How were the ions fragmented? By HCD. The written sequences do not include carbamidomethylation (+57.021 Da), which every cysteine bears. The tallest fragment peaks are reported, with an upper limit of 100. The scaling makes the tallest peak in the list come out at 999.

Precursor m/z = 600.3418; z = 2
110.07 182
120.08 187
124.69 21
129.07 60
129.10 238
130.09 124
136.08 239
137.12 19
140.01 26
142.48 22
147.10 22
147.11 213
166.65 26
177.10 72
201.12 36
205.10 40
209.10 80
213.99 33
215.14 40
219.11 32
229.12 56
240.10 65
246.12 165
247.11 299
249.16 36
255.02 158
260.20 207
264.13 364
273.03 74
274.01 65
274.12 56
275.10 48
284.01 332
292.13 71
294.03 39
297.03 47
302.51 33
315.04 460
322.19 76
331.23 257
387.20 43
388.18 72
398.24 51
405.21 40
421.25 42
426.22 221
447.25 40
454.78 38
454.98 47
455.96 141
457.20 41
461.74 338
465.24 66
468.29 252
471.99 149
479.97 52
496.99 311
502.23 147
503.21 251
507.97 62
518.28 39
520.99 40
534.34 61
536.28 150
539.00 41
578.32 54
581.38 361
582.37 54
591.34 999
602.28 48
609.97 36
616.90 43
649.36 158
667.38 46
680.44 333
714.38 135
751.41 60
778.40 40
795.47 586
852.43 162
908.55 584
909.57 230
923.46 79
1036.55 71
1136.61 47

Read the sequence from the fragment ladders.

With a charge of 2+, the precursor at m/z 600.3418 amounts to 1198.669 Da as a neutral molecule.

y series, C-terminal residue first, counted from water plus a proton (19.018):
y1 147.11: +128.09 = K
y2 260.20: +113.09 = L/I
y3 331.23: +71.03 = A
y4 468.29: +137.06 = H
y5 581.38: +113.09 = L/I
y6 680.44: +99.06 = V
y7 795.47: +115.03 = D
y8 908.55: +113.08 = L/I
MH+ - last y ion: 291.13 = a gap that may be Q + Y (this step gives no order)

b ladder from the N-terminus, baseline proton = 1.007:
b2 292.13: +291.12 = a gap that may be Q + Y (this step gives no order)
b3 405.21: +113.08 = L/I

Together the steps give [291.12 Da]LDVLHALK, with each open stretch written as its mass. Each L may be isoleucine.

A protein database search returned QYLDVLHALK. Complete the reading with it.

Gap 291.12 -> QY (291.122)
Calculated mass 1198.671 Da; observed 1198.669 Da.

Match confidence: near certain
Fragment annotation:
110.07 → imm H
129.10 → y1-H2O
130.09 → y1-NH3
136.08 → imm Y
147.11 → y1
201.12 → int(LD-CO)
209.10 → int(HA)
229.12 → int(LD)
260.20 → y2
264.13 → a2
274.12 → b2-H2O
275.10 → b2-NH3
292.13 → b2
322.19 → int(LHA)
331.23 → y3
387.20 → b3-H2O
388.18 → b3-NH3
398.24 → y7²⁺
405.21 → b3
421.25 → int(VLHA)
426.22 → b7-H2O²⁺
454.78 → y8²⁺
461.74 → b8-H2O²⁺
465.24 → int(DVLH)
468.29 → y4
502.23 → b4-H2O
503.21 → b4-NH3
518.28 → b9-H2O²⁺
581.38 → y5
591.34 → p-H2O²⁺
602.28 → b5-NH3
680.44 → y6
714.38 → b6-H2O
795.47 → y7
852.43 → b7-NH3
908.55 → y8
923.46 → b8-NH3
1036.55 → b9-NH3